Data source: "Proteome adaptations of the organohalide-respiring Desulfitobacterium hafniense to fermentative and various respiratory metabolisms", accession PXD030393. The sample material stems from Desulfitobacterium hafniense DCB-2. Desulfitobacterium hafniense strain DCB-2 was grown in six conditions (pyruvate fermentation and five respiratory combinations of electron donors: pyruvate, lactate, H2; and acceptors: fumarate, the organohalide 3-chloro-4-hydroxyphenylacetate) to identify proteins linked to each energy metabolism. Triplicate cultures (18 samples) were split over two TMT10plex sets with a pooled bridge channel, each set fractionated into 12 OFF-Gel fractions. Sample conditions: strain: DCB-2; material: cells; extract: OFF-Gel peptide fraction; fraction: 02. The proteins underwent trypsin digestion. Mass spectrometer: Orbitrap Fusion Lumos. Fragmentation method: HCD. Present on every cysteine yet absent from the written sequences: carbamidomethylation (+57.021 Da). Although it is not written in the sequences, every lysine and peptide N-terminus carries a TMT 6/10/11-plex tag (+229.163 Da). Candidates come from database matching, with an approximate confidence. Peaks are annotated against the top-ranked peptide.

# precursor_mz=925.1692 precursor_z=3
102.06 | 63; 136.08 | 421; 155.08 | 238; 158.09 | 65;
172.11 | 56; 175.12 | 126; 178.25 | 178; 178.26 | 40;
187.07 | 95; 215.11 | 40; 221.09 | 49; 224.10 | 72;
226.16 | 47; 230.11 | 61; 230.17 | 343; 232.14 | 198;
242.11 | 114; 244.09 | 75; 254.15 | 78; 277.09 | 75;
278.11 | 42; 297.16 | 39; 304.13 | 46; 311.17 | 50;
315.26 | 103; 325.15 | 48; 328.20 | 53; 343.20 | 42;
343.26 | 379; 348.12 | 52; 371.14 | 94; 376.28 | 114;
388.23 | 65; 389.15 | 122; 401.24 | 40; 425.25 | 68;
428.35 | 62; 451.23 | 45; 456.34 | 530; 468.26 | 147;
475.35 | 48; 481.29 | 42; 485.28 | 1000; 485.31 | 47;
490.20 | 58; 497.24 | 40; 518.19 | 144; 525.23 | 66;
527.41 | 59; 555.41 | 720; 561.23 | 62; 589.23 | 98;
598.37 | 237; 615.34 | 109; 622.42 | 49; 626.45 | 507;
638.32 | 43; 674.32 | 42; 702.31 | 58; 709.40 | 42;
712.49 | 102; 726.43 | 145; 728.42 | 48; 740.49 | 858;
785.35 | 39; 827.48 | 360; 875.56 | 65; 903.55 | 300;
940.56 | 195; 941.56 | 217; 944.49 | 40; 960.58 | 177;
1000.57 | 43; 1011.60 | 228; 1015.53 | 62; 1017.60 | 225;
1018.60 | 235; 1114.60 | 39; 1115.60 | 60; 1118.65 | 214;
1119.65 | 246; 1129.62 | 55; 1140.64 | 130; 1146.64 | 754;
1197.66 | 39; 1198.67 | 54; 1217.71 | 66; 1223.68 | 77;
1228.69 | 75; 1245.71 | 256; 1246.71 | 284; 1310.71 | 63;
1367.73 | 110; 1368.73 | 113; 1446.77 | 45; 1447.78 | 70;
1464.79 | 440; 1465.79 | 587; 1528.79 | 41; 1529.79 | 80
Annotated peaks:
m/z 175.12: y1
m/z 232.14: y2
m/z 388.23: y4
m/z 485.28: y5
m/z 598.37: y6
m/z 726.43: y7
m/z 827.48: y8
m/z 940.56: y9
m/z 1011.60: y10
m/z 1140.64: y11
m/z 1528.79: y15
m/z 343.26: b1
m/z 456.34: b2
m/z 555.41: b3
m/z 626.45: b4
m/z 740.49: b5
m/z 903.55: b6
m/z 960.58: b7
m/z 1017.60: b8
m/z 1146.64: b9
m/z 1245.71: b10
m/z 158.09: y1-NH3
m/z 215.11: y2-NH3
m/z 468.26: y5-NH3
m/z 709.40: y7-NH3
m/z 1000.57: b8-NH3
m/z 1129.62: b9-NH3
m/z 1228.69: b10-NH3
m/z 315.26: a1
m/z 428.35: a2
m/z 527.41: a3
m/z 712.49: a5
m/z 875.56: a6
m/z 1118.65: a9
m/z 1217.71: a10
m/z 155.08: int(PG)
m/z 187.07: int(GE)
m/z 221.09: int(YG)
m/z 230.11: int(TQ)
m/z 244.09: int(GGE)
m/z 254.15: int(PGV)
m/z 278.11: int(NY)
m/z 311.17: int(PGVG)
m/z 343.20: int(LTQ)
m/z 348.12: int(SME)
m/z 389.15: int(P[+15.9949]GSM)
m/z 518.19: int(P[+15.9949]GSME)
m/z 589.23: int(P[+15.9949]GSMEA)
m/z 102.06: immonium E
m/z 136.08: immonium Y
m/z 230.17: whole tag
m/z 941.56: y9 iso1
m/z 1018.60: b8 iso1
m/z 1119.65: a9 iso1
m/z 1246.71: b10 iso1
Best hit: ILVANYGGEVP[+15.9949]GSMEALTQLPGVGR 0.55; ILVANYGGEVPGSM[+15.9949]EALTQLPGVGR 0.45
Protein: Endonuclease III (nth, B8G019)
Position in protein: 93-117
Taxon: Desulfitobacterium hafniense